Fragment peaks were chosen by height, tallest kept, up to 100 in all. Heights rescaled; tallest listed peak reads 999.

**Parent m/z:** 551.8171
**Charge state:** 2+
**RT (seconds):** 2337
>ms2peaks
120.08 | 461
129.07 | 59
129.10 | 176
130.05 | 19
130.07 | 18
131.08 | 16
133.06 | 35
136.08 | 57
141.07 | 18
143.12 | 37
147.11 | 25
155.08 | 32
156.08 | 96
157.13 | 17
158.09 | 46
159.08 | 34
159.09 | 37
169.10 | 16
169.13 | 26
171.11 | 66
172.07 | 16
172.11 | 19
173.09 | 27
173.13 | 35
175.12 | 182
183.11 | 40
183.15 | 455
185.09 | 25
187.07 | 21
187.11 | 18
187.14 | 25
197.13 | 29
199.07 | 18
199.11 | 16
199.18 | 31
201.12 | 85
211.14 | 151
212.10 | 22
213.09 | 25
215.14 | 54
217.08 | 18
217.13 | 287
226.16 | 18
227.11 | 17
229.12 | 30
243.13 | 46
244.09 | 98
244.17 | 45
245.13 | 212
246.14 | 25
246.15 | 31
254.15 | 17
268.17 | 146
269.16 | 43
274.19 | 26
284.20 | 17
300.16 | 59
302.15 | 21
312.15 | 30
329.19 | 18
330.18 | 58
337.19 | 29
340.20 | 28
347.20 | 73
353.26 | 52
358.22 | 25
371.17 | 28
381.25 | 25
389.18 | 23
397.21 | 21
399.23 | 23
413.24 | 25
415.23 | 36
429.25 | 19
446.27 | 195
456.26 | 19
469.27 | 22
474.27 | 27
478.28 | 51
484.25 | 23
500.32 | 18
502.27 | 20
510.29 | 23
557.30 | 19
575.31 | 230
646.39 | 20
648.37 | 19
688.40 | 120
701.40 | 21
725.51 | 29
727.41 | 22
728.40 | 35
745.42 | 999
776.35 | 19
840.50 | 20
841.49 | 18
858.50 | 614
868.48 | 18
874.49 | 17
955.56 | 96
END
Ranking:
* FPLGLEVTAR: 99%
Formula: C51H83N13O14 | Theoretical neutral mass: 1101.6182 Da | Precursor mass error: +1.3 ppm | Cleavages seen: 9 of 9 | Specificity: one end was not made by the enzyme | Residues the ladder does not order: none
Fragment matches:
120.08: imm. F
143.12: LG-CO internal
155.08: TA-H2O internal
158.09: y1-NH3
171.11: LG internal
173.09: TA internal
173.13: VT-CO internal
175.12: y1
183.11: VT-H2O internal
183.15: PL-CO internal
201.12: VT internal
211.14: PL internal
215.14: LE-CO internal
217.13: a2
243.13: LE internal
245.13: b2
246.15: y2
268.17: PLG internal
284.20: LGL internal
300.16: GLE internal
330.18: y3-NH3
340.20: b3-H2O
347.20: y3
358.22: b3
413.24: LGLE internal
415.23: b4
429.25: y4-NH3
446.27: y4
469.27: y9-H2O^2
478.28: y9^2
510.29: PLGLE internal
557.30: y5-H2O
575.31: y5
688.40: y6
727.41: y7-H2O
728.40: y7-NH3
745.42: y7
858.50: y8
955.56: y9

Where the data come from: Sample details: organism: Alternaria alternata; material: resting conidia. Proteins were subjected to digestion with trypsin. These spectra were measured on Q Exactive.